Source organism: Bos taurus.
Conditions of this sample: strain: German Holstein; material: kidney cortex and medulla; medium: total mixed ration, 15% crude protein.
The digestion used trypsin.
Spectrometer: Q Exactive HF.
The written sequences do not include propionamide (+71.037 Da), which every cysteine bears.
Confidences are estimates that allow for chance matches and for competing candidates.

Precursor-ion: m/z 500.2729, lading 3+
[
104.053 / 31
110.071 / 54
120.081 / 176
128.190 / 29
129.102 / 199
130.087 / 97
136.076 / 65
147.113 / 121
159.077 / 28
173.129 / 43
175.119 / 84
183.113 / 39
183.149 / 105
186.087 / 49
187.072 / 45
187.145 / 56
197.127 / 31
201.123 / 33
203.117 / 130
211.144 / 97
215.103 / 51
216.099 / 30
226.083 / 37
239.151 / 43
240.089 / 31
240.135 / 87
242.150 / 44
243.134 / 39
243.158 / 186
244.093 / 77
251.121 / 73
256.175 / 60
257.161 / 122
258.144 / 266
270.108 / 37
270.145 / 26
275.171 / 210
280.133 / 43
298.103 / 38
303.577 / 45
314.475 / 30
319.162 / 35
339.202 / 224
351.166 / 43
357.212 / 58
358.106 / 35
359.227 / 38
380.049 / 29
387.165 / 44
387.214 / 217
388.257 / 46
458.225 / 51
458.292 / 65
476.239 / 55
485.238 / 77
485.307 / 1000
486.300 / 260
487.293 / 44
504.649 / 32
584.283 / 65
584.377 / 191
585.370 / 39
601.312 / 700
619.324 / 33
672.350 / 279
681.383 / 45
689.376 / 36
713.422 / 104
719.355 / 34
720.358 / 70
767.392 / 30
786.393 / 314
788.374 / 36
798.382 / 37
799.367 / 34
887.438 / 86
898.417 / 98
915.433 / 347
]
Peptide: RVMVDANEVPIQK
Conf.: 99%
Alternatives: none close
Modified residues: none
Explained intensity: 74%
Backbone bonds with an ion: 10 of 12
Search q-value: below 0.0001
Order not fixed by the main ion series: R1-V2, V4-D5
Matched peaks:
| m/z | ion |
|---|---|
| 104.053 | immonium M |
| 120.081 | b2-NH3++ |
| 129.102 | y1-H2O+ |
| 130.087 | y1-NH3+ |
| 147.113 | y1+ |
| 159.077 | int(DA-CO) |
| 183.149 | int(PI-CO) |
| 186.087 | int(AN) |
| 187.072 | int(DA) |
| 197.127 | int(VP) |
| 211.144 | int(PI) |
| 215.103 | int(VD) |
| 216.099 | int(NE-CO) |
| 226.083 | int(NE-H2O) |
| 239.151 | b2-NH3+ |
| 242.150 | int(IQ) |
| 243.158 | y4++ |
| 244.093 | int(NE) |
| 256.175 | b2+ |
| 257.161 | y2-H2O+ |
| 258.144 | y2-NH3+ |
| 275.171 | y2+ |
| 339.202 | int(PIQ) |
| 357.212 | y6++ |
| 359.227 | a3+ |
| 387.214 | b3+ |
| 388.257 | y3+ |
| 458.225 | b8++ |
| 485.307 | y4+ |
| 584.283 | b5-NH3+ |
| 584.377 | y5+ |
| 601.312 | b5+ |
| 672.350 | b6+ |
| 713.422 | y6+ |
| 786.393 | b7+ |
| 887.438 | a8+ |
| 898.417 | b8-NH3+ |
| 915.433 | b8+ |